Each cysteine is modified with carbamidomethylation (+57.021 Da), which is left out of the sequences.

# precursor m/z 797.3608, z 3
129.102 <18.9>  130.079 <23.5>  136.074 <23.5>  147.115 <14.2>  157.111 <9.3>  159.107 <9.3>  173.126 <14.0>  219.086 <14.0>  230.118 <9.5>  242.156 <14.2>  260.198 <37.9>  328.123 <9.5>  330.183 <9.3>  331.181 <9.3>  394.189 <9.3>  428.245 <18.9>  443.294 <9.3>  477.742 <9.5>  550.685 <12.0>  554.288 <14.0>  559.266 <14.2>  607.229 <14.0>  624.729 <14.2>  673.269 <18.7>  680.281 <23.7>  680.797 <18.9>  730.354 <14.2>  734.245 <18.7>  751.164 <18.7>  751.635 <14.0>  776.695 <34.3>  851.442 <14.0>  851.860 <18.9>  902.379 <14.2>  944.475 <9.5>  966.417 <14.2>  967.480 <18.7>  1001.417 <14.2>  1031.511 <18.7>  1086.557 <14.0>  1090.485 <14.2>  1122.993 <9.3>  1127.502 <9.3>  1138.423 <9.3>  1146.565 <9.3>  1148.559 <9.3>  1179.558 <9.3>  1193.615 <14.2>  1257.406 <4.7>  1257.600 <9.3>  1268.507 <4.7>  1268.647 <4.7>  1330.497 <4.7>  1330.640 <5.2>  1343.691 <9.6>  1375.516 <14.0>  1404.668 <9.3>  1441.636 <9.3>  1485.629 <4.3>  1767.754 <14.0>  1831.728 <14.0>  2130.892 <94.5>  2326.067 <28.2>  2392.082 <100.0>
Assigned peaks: 2130.892 (b18), 260.198 (y2), 680.281 (b11++), 129.102 (y1-H2O), 851.860 (b14++), 1031.511 (y9), 147.115 (y1), 1001.417 (b17++), 1767.754 (b15-CH4SO), 1831.728 (b15), 157.111 (b2++), 1146.565 (y10), 1257.600 (y11-H2O)
Call: RRDNPEAM(ox)EEDVEDEVAEIK - 0.90
Calculated monoisotopic mass: 2389.0703 Da; Error: -4.1 ppm; Cleavages seen: 8 of 19; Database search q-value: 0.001; Protein: Cell division cycle protein 48-like protein (E5676_scaffold202G00210, A0A5A7VA04); Protein positions: 717-736; Taxon: Cucumis melo; Residues the ladder does not order: D3-E10, V12-D14, V16-A17

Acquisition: Biological source: Cucumis melo var. momordica. The sample: material: phloem sap extracellular vesicles. The protein sample was treated with trypsin for digestion. Source instrument: TripleTOF 5600.